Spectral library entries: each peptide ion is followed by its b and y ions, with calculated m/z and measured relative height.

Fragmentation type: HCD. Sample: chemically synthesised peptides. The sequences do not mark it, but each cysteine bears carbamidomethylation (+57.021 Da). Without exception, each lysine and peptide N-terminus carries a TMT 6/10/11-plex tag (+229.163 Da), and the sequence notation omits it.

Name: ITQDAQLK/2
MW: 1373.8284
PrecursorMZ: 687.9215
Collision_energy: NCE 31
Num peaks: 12
343.254 56 b1+
376.276 56 y1+
444.302 22 b2+
489.360 11 y2+
572.361 11 b3+
617.418 8 y3+
758.425 12 b5+
803.482 25 y5+
886.483 23 b6+
931.541 21 y6+
999.567 37 b7+
1032.589 100 y7+

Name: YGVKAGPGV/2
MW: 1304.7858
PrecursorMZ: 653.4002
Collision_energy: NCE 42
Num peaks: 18
175.108 5 y2+
272.160 64 y3+
329.182 21 y4+
393.234 85 b1+
400.219 4 y5+
450.255 100 b2+
453.794 84 b4++
457.287 6 y8++
489.313 59 b5++
517.824 86 b6++
549.323 80 b3+
566.350 41 b7++
594.861 24 b8++
757.477 43 y6+
856.545 6 y7+
906.581 10 b4+
913.567 33 y8+
1034.640 8 b6+

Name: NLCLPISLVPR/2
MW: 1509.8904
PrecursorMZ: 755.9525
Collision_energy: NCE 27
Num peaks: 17
175.119 11 y1+
272.172 55 y2+
344.213 77 b1+
371.240 10 y3+
457.297 51 b2+
484.324 5 y4+
571.356 13 y5+
617.328 43 b3+
730.412 100 b4+
781.493 73 y7+
894.577 18 y8+
940.549 7 b6+
1027.581 11 b7+
1054.608 30 y9+
1140.665 16 b8+
1167.692 21 y10+
1239.733 24 b9+

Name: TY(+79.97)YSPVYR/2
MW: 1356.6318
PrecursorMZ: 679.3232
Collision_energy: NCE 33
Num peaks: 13
175.119 100 y1+
331.218 17 b1+
338.182 42 y2+
437.251 2 y3+
534.303 31 y4+
574.248 8 b2+
621.336 12 y5+
737.311 10 b3+
784.399 6 y6+
824.343 28 b4+
1020.464 34 b6+
1027.428 7 y7+
1183.527 19 b7+

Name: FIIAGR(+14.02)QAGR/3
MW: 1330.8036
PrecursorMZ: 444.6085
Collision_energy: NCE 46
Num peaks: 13
175.119 32 y1+
232.140 11 y2+
303.178 18 y3+
329.691 1 y6++
365.209 2 y7++
377.239 100 b1+
421.751 4 y8++
431.236 16 y4+
451.295 1 b6++
478.293 3 y9++
490.323 56 b2+
603.407 12 b3+
731.465 2 b5+

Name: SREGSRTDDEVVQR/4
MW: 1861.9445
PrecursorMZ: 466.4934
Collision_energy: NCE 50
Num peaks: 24
175.119 100 y1+
237.155 12 b2++
301.505 8 b6+++
301.677 3 b3++
303.178 43 y2+
317.202 16 b1+
330.187 5 b4++
335.188 3 b7+++
373.530 45 b8+++
373.703 5 b5++
402.246 58 y3+
411.872 59 b9+++
451.754 4 b6++
454.886 8 b10+++
481.233 7 y8++
501.314 23 y4+
502.278 4 b7++
559.791 12 b8++
602.799 3 y10++
617.305 28 b9++
630.357 16 y5+
681.826 4 b10++
745.384 8 y6+
746.399 9 b5+

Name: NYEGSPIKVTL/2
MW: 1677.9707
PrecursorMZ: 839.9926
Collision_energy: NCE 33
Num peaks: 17
233.150 1 y2+
344.213 38 b1+
507.276 19 b2+
636.319 35 b3+
674.387 100 b8++
689.476 20 y4+
693.341 11 b4+
723.922 85 b9++
774.445 49 b10++
780.373 32 b5+
802.560 1 y5+
899.613 28 y6+
986.645 5 y7+
990.509 10 b7+
1043.666 17 y8+
1172.709 9 y9+
1335.772 8 y10+

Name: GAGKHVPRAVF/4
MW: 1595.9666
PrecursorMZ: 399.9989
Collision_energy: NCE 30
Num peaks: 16
120.081 11 Imm-F
166.086 8 y1+
295.176 2 y5++
303.861 32 b5+++
336.883 3 b6+++
358.229 1 b2+
386.758 100 b4++
415.250 1 b3+
421.268 5 b8+++
444.947 6 b9+++
455.287 81 b5++
477.970 5 b10+++
492.293 1 y4+
504.821 4 b6++
589.346 46 y5+
688.414 4 y6+

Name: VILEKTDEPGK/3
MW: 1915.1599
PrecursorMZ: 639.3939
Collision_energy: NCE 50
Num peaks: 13
329.239 100 b1+
376.276 24 y1+
433.297 15 y2+
442.323 57 b2+
521.357 1 b5++
530.350 58 y3+
555.407 23 b3+
629.395 5 b7++
659.393 11 y4+
684.449 18 b4+
774.419 4 y5+
875.467 4 y6+
1232.725 1 y7+